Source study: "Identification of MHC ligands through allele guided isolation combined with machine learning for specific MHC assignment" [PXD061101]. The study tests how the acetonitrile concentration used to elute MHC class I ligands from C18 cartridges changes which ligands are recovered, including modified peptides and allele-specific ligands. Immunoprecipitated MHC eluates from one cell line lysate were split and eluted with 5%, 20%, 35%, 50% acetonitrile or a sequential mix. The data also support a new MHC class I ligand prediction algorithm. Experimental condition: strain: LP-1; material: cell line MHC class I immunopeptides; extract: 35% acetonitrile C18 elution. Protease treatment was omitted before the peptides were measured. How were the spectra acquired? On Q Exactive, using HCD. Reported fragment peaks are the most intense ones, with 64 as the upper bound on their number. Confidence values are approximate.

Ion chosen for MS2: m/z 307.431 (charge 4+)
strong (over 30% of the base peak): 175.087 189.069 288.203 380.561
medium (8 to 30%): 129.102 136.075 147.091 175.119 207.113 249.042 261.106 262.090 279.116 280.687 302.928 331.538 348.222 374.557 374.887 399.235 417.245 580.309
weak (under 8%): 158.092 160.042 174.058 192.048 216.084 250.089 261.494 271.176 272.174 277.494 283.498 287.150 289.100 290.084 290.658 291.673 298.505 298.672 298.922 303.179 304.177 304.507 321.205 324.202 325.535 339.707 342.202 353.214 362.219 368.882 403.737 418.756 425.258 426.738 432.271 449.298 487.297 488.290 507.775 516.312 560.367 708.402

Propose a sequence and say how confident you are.
SFRKKYELR - 99%

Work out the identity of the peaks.
380.561 (y8+++) | 288.203 (y2) | 136.075 (imm Y) | 175.119 (y1) | 417.245 (y3) | 580.309 (y4) | 331.538 (y7+++) | 207.113 (a2) | 399.235 (y3-H2O) | 302.928 (parent-H2O++++) | 158.092 (y1-NH3) | 432.271 (internal-FRK) | 560.367 (internal-FRKK) | 271.176 (y2-NH3) | 290.658 (y4++) | 303.179 (parent-H2O++++ 13C) | 304.177 (internal-FR) | 324.202 (b5++) | 488.290 (y7-NH3++) | 418.756 (y6++) | 708.402 (y5)

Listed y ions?
y1, y2, y3, y4, y5, y6, y7 and y8.

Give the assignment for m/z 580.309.
It is y4 at m/z 580.309: the last 4 residues (YELR), charge 1+.